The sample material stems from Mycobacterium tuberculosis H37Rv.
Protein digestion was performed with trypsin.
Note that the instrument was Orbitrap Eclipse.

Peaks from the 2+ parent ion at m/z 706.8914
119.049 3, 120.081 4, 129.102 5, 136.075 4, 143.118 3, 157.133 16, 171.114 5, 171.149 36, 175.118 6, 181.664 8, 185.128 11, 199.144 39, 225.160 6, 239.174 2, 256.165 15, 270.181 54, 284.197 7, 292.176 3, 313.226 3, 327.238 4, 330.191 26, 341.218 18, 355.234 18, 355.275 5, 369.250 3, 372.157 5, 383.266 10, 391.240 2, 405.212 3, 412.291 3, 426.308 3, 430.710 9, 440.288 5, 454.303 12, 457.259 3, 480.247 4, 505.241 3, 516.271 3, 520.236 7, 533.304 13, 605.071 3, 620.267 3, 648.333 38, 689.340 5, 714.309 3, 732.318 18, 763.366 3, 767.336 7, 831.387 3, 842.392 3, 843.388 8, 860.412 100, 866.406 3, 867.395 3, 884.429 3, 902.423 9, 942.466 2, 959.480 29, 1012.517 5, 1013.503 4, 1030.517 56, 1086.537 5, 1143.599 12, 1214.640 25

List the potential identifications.
VVAIAVPDDRTEK
P(correct): 99%
Also possible: none

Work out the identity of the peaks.
y1-18 129.102, internal VA-28 143.118, internal AI-28 157.133, internal VA 171.114, a2 171.149, internal AI 185.128, b2 199.144, internal AIA 256.165, b3 270.181, internal VAI 284.197, internal VAIA 355.234, b4 383.266, a5 426.308, y7^2 430.710, b5 454.303, y8^2 480.247, y4 533.304, y5 648.333, internal PDDRTE 714.309, y6 763.366, y7-17 843.388, y7 860.412, y8 959.480, y9 1030.517, y10 1143.599, y11 1214.640

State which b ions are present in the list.
b2, b3, b4 and b5.

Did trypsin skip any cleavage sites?
The sequence shows 1: after R10.

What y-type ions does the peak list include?
y4, y5, y6, y7, y8, y9, y10 and y11.

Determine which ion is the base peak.
m/z 860.412 corresponds to y7, i.e. the last 7 residues (PDDRTEK), charge 1+.